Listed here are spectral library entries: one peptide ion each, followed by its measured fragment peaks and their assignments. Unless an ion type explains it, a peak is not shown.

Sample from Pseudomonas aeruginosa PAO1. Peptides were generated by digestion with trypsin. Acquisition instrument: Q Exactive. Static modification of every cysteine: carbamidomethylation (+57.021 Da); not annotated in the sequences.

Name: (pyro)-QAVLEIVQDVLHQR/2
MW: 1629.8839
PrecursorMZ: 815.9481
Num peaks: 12
175.119 20 y1
228.133 21 int. VQ
243.133 65 int. LE
367.235 27 a4
395.228 70 b4
524.274 37 b5
554.314 19 y9 2+
652.388 22 y5
767.404 23 y6
895.476 30 y7
994.548 100 y8
1107.629 34 y9
Posterior probability: 0.99

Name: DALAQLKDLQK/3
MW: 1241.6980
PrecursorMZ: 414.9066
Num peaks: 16
157.133 28 int. AL-CO
159.076 100 a2
185.128 11 int. AL
187.070 31 b2
200.102 35 int. AQ
258.144 8 y2-NH3
275.171 7 y2
313.187 13 int. LAQ
388.253 10 y3
427.757 22 y7-H2O 2+
470.297 10 int. LKDL
472.282 26 y8 2+
503.280 11 y4
528.821 12 y9 2+
631.378 14 y5
744.456 40 y6
Posterior probability: 0.99

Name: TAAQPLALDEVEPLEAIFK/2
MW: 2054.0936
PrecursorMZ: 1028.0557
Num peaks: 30
173.092 100 b2
183.149 34 int. PL-CO
200.102 39 int. AQ
211.144 36 int. PL
226.118 7 b3-H2O
244.129 41 b3
271.140 7 int. AAQ
282.180 53 int. PLA
294.181 39 y2
340.185 10 int. EPL
344.142 6 int. DEV
354.181 5 b4-H2O
372.186 36 b4
395.265 11 int. PLAL
407.265 8 y3
411.223 33 int. PLEA
478.302 20 y4
510.287 17 int. PLALD
607.342 20 y5
635.345 10 b7-H2O
639.335 8 int. PLALDE
817.481 64 y7
842.462 9 y15 2+
946.518 24 y8
1045.588 8 y9
1174.633 22 y10
1289.663 41 y11
1290.662 46 y11 isotope
1402.742 38 y12
1683.916 79 y15
Posterior probability: 0.99